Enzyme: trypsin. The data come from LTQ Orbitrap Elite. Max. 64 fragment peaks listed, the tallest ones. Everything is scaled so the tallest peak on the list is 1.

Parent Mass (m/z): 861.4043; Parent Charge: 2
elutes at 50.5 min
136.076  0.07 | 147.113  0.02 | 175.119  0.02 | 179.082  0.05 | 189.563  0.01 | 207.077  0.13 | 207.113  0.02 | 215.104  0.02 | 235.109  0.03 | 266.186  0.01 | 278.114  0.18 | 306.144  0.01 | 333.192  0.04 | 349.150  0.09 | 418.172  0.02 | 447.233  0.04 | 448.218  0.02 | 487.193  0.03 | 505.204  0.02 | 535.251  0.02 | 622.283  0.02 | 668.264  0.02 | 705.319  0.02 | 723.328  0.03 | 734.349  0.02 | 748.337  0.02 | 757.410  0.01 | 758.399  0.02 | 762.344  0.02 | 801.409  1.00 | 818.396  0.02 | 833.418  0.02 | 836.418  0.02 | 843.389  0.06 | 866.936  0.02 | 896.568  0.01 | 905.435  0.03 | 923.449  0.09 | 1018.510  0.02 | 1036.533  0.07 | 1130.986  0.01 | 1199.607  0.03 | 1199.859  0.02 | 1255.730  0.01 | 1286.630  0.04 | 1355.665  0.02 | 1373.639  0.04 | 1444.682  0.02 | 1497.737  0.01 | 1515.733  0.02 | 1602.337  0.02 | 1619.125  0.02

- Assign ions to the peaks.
  147.11 is y1; 333.19 is y2; 448.22 is y3; 535.25 is y4; 622.28 is y5; 723.33 is y6; 836.42 is y7; 923.45 is y8; 1036.53 is y9; 1199.61 is y10; 1286.63 is y11; 1444.68 is y13; 1515.73 is y14; 207.08 is b1; 278.11 is b2; 349.15 is b3; 705.32 is y6-H2O; 818.40 is y7-H2O; 905.44 is y8-H2O; 1018.51 is y9-H2O; 1497.74 is y14-H2O; 418.17 is b4-H2O; 505.20 is b5-H2O; 668.26 is b6-H2O; 179.08 is a1; 136.08 is imm(Y)

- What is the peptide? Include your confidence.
  [Carbamyl]-YAASSYLSLTSSDWK
Conf.: probable
Other possibilities: none in contention

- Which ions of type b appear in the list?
  b1, b2 and b3.

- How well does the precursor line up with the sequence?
  The theoretical m/z is 861.4045, which gives an error of -0.2 ppm.

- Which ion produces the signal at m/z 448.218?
  The ion observed at m/z 448.218 is y3. It represents the last 3 residues (DWK), charge 1+.

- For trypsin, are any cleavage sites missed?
  No, none.